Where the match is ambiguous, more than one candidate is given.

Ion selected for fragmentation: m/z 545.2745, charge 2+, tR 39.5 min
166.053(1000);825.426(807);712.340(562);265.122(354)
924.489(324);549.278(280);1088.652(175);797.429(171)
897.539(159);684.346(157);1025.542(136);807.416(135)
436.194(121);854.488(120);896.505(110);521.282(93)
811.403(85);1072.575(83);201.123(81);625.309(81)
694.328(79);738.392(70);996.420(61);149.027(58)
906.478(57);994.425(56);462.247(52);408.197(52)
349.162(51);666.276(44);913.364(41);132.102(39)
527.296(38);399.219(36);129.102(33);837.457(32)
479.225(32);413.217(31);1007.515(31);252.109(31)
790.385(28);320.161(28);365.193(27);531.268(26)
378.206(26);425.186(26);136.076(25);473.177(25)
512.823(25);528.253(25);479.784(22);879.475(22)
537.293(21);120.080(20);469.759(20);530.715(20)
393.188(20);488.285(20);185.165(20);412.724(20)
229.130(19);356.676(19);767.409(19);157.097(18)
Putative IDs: {"FARSSYLVM(ox)": "toss-up", "SPNHLYLVM(ox)": "toss-up"}
The evidence is split between these peptides.
Observed mass: 1088.534 Da
Fragment assignments, taking the likeliest candidate: 166.053 = y1 | 265.122 = y2 | 378.206 = y3 | 462.247 = b4 | 549.278 = b5 | 712.340 = b6 | 356.676 = b6^2 | 825.426 = b7 | 413.217 = b7^2 | 924.489 = b8 | 201.123 = y2-CH4SO | 531.268 = b5-H2O | 694.328 = b6-H2O | 807.416 = b7-H2O | 906.478 = b8-H2O | 521.282 = a5 | 684.346 = a6 | 797.429 = a7 | 896.505 = a8 | 120.080 = Imm-F | 136.076 = Imm-Y

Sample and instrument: The sample analysed here came from Homo sapiens. Sample conditions: strain: C1R.B*07:02; material: B-lymphoblastoid cells; genotype: transfected with HLA-B*07:02; treatment: uninfected; extract: HLA class I peptides immunopurified with W6/32 antibody; fraction: pool 4. Sample preparation did not include digestion with a protease. Mass spectrometer used: Q Exactive.